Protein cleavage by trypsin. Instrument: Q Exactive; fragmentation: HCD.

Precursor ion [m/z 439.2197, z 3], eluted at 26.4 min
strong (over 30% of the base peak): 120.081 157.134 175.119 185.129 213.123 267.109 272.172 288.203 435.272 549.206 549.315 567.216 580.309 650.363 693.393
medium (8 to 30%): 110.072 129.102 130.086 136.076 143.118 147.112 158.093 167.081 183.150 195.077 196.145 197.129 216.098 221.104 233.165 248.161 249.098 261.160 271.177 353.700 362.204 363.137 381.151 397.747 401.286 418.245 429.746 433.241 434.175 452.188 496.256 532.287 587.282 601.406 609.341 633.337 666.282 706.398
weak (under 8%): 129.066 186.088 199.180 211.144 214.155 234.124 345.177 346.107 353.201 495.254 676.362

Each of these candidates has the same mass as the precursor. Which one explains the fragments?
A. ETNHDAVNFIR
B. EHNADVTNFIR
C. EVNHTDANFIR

Choose B, EHNADVTNFIR. In terms of matched b and y ions, the counts are 4 for A, 10 for B and 4 for C.

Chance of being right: 0.99
Annotation: 175.119 is y1+ | 288.203 is y2+ | 435.272 is y3+ | 549.315 is y4+ | 650.363 is y5+ | 267.109 is b2+ | 381.151 is b3+ | 452.188 is b4+ | 567.216 is b5+ | 666.282 is b6+ | 158.093 is y1-NH3+ | 271.177 is y2-NH3+ | 418.245 is y3-NH3+ | 532.287 is y4-NH3+ | 633.337 is y5-NH3+ | 249.098 is b2-H2O+ | 434.175 is b4-H2O+ | 549.206 is b5-H2O+ | 186.088 is internal NA | 216.098 is internal TN | 233.165 is internal FI-CO | 261.160 is internal FI | 110.072 is imm(H) | 120.081 is imm(F)